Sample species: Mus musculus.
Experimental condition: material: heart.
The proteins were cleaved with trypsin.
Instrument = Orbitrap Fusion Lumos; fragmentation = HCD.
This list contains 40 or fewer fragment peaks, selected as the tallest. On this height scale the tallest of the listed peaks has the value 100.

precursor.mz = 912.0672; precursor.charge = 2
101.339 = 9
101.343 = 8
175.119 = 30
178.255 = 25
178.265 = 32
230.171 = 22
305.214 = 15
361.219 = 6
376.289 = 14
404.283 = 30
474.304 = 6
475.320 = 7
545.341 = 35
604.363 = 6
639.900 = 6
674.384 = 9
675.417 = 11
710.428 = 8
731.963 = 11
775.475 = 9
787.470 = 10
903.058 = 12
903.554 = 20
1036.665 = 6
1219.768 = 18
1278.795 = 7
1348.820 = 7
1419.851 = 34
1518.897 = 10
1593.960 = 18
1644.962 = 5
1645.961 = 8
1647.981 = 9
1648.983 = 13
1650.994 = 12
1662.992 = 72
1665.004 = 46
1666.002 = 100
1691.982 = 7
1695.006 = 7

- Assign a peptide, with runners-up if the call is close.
  [TMTpro]-VAEK[TMTpro]LEALSVR
Estimated confidence: 0.99

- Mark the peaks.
  545.341  y(5)
1419.851  y(10)
404.283  b(1)
175.119  y(1)
903.554  precursor-NH3(2+)
1219.768  y(8)
305.214  intact tag
376.289  a(1)
903.058  precursor-H2O(2+)
675.417  b(7)(2+)
731.963  b(8)(2+)
787.470  y(7)
775.475  b(9)(2+)
674.384  y(6)
710.428  y(10)(2+)
1278.795  b(6)
475.320  b(2)
1348.820  y(9)
1036.665  b(4)
639.900  b(6)(2+)
361.219  y(3)
474.304  y(4)
604.363  b(3)

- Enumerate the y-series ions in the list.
  y1, y3, y4, y5, y6, y7, y8, y9 and y10.

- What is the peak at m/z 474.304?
  The ion observed at m/z 474.304 is y(4). It represents the last 4 residues (LSVR), charge 1+.

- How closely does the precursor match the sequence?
  From the calculated m/z, 912.0659, an error of +1.4 ppm follows.

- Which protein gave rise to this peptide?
  Ran-specific GTPase-activating protein (Ranbp1, P34022), residues 179 to 189.